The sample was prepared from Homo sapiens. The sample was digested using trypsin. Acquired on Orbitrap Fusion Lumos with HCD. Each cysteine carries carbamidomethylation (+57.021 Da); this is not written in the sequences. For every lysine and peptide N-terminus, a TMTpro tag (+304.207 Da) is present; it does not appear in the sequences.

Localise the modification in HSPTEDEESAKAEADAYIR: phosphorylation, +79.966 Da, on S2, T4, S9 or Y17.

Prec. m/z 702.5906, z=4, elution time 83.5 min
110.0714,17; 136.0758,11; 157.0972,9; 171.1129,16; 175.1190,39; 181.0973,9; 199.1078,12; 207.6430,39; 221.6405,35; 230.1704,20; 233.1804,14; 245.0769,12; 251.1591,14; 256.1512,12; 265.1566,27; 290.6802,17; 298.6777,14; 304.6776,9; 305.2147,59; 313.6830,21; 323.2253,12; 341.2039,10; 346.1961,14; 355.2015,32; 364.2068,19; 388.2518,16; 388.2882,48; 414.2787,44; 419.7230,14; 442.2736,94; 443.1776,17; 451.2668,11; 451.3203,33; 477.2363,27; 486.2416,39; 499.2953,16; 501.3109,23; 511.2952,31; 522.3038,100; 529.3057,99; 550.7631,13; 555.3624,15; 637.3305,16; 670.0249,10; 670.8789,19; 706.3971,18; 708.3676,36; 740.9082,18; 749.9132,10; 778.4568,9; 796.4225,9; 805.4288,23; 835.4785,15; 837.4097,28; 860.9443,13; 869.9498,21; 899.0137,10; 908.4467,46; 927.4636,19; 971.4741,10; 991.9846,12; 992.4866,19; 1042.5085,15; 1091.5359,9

With the modification at S9, the peptide reads HSPTEDEES(ph)AKAEADAYIR. S9 fits b4^2 at 364.2068, b6^2 at 486.2416 and b7^2 at 550.7631; the alternative, T4, fails to. The evidence from b2^2 at 265.1566, b6^2 at 486.2416 and b2 at 529.3057 fits S9 and not S2. What is seen for y4 at 522.3038, y6 at 708.3676 and y8 at 908.4467 fits S9 and does not fit Y17.

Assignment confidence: 0.99
Labelled peaks: 522.3038 y4; 529.3057 b2; 442.2736 b1; 305.2147 whole tag; 908.4467 y8; 414.2787 a1; 486.2416 b6^2; 175.1190 y1; 708.3676 y6; 221.6405 b1^2; 355.2015 b4-18^2; 511.2952 b2-18; 837.4097 y7; 265.1566 b2^2; 477.2363 b6-18^2; 501.3109 a2; 805.4288 y12-98^2; 869.9498 y13-98^2; 313.6830 b3^2; 670.8789 y9^2; 992.4866 y15-98^2 iso1; 364.2068 b4^2; 927.4636 y14-98^2; 706.3971 y10^2; 740.9082 y11-98^2; 443.1776 int. PTED; 110.0714 imm(H); 637.3305 y5; 171.1129 int. PT-28; 1042.5085 y16-98^2; 419.7230 b5-18^2; 550.7631 b7^2; 991.9846 y15-98^2; 199.1078 int. PT; 256.1512 b2-18^2; 245.0769 int. ED; 136.0758 imm(Y); 451.2668 y3; 971.4741 b6; 304.6776 b3-18^2; 181.0973 int. PT-18